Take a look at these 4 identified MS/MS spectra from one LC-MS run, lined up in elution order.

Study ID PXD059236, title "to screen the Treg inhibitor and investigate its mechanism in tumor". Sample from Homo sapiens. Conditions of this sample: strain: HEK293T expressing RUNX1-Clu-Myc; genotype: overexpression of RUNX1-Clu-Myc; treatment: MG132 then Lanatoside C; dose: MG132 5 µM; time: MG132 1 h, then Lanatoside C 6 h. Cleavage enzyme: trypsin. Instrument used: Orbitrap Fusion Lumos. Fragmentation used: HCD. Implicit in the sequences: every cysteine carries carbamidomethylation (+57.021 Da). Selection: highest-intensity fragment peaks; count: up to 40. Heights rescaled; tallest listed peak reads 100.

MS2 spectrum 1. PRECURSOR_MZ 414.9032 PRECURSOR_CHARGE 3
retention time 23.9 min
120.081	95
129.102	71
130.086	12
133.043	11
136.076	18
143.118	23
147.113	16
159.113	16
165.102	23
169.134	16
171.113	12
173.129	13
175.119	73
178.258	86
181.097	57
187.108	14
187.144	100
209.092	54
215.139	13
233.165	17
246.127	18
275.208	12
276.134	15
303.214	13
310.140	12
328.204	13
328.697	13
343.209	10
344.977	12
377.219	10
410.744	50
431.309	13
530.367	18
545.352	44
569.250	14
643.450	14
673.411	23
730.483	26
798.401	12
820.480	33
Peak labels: F immonium 120.081 | y1 175.119 | a2 181.097 | int. TI-CO 187.144 | b2 209.092 | int. TI 215.139 | int. FQ 276.134 | y2 303.214 | b3 310.140 | y5-NH3++ 328.697 | y6++ 410.744 | y3 431.309 | y4 545.352 | y5 673.411 | y6 820.480
Candidates, best first:
* (pyro)-QPTIFQNKKR: 0.99
Modified residues: cyclisation to pyroglutamate on the N-terminus | Share of listed intensity explained: 55% | Measured neutral mass: 1241.688 Da | Order not fixed by the main ion series: Q1-P2

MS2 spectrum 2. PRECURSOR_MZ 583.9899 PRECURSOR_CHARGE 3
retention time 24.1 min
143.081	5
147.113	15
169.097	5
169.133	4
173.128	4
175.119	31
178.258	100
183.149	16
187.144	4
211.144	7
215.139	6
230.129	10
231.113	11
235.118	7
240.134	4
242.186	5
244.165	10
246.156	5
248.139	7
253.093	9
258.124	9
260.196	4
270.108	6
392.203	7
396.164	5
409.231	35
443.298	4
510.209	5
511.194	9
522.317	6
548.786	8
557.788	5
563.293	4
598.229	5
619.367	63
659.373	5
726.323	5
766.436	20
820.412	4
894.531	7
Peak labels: y1 175.119 | int. PL-CO 183.149 | int. PL 211.144 | int. PH 235.118 | int. KI 242.186 | a2 248.139 | int. HD 253.093 | b2-H2O 258.124 | y3-NH3 392.203 | b3-NH3 396.164 | y3 409.231 | b4-H2O 510.209 | b4-NH3 511.194 | y4 522.317 | b9-NH3++ 557.788 | b5-NH3 598.229 | y5 619.367 | b6-NH3 726.323 | y6 766.436 | y7 894.531
Candidates, best first:
* QFHDSKIKFPLPHR: 0.90
Modified residues: none | Share of listed intensity explained: 55% | Measured neutral mass: 1748.948 Da | Order not fixed by the main ion series: Q1-I7, P12-H13

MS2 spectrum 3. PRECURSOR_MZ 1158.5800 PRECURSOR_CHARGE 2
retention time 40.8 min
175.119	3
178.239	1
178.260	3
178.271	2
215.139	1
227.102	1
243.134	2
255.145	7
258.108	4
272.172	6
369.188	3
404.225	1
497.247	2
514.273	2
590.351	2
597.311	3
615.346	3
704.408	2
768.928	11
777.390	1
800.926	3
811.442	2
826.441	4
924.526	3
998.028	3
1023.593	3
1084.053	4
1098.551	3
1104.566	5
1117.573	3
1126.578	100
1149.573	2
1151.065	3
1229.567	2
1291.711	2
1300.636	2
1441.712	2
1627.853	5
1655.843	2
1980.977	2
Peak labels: y1 175.119 | y2-NH3 255.145 | b3 258.108 | y2 272.172 | y3-NH3 369.188 | y4-NH3 497.247 | y4 514.273 | y5-CH4SO 597.311 | y13-CH4SO++ 768.928 | y13++ 800.926 | y7-CH4SO 811.442 | y8-CH4SO 924.526 | y9-CH4SO 1023.593 | precursor-CH4SO++ 1126.578 | precursor-H2O++ 1149.573 | b11 1229.567 | b13 1441.712 | a15 1627.853 | b15 1655.843 | b18-CH4SO 1980.977
Candidates, best first:
* AGELTEDEVERVITIM(ox)QNPR: 0.90
Modified residues: oxidation on M16 | Share of listed intensity explained: 77% | Measured neutral mass: 2315.145 Da | Order not fixed by the main ion series: A1-E3, L4-D7, E8-R11, V12-I13, T14-I15, Q17-N18

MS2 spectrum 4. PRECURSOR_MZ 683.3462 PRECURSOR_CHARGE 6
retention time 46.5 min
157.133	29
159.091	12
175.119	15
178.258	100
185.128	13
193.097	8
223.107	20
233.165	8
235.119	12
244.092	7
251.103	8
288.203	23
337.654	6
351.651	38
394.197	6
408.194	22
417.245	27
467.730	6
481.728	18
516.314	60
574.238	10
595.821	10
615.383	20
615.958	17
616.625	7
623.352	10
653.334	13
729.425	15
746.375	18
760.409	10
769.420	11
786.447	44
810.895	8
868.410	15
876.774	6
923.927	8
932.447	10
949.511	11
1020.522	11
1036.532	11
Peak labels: y1 175.119 | int. SY-CO 223.107 | b2 235.119 | int. SY 251.103 | y2 288.203 | b6++ 351.651 | b7++ 408.194 | y3 417.245 | b8++ 481.728 | y4 516.314 | b5 574.238 | y5 615.383 | y6 729.425 | y7-NH3 769.420 | y7 786.447 | y8 949.511
Candidates, best first:
* HPDSHQLFIGNLPHEVDKSELKDFFQSYGNVVELR: 0.90
Modified residues: none | Share of listed intensity explained: 50% | Measured neutral mass: 4094.034 Da | Order not fixed by the main ion series: H1-P2, D3-H5, I9-S27